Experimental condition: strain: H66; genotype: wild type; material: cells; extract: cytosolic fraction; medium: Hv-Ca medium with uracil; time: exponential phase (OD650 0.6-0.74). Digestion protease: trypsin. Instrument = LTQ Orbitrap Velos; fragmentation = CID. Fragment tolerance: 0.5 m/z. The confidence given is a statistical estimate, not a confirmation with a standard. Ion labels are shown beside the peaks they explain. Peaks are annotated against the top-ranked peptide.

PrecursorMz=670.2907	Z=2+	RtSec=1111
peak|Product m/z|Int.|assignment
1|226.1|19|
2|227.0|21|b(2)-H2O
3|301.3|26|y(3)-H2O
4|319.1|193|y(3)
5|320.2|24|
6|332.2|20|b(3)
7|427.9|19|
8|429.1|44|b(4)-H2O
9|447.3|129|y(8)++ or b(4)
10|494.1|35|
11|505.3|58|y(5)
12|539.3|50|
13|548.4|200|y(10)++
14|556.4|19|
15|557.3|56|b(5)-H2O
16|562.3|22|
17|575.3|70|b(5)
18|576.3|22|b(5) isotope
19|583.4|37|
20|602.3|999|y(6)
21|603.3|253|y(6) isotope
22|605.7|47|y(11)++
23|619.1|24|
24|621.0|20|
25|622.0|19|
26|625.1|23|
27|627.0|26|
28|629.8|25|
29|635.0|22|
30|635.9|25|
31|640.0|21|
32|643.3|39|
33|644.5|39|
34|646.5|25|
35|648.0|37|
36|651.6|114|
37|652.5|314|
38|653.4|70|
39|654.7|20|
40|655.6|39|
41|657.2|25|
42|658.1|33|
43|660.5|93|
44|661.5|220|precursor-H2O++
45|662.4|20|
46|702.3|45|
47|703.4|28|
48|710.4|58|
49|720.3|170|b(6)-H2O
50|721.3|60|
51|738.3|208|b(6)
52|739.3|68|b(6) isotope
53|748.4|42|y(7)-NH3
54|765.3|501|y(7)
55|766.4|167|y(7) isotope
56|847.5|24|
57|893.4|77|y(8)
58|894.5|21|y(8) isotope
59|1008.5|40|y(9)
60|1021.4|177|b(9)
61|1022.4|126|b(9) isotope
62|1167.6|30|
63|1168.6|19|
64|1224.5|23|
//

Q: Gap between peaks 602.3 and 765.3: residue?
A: They sit 163.0 apart, and that matches tyrosine (Y) (residue mass 163.1).

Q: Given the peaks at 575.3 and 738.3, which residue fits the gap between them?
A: Gap: 163.0 | Match: tyrosine (Y) | Residue mass: 163.1

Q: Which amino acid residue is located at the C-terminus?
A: R, arginine.

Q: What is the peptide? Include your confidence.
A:
- [Acetyl]-SDSDKYPADSGR (0.99)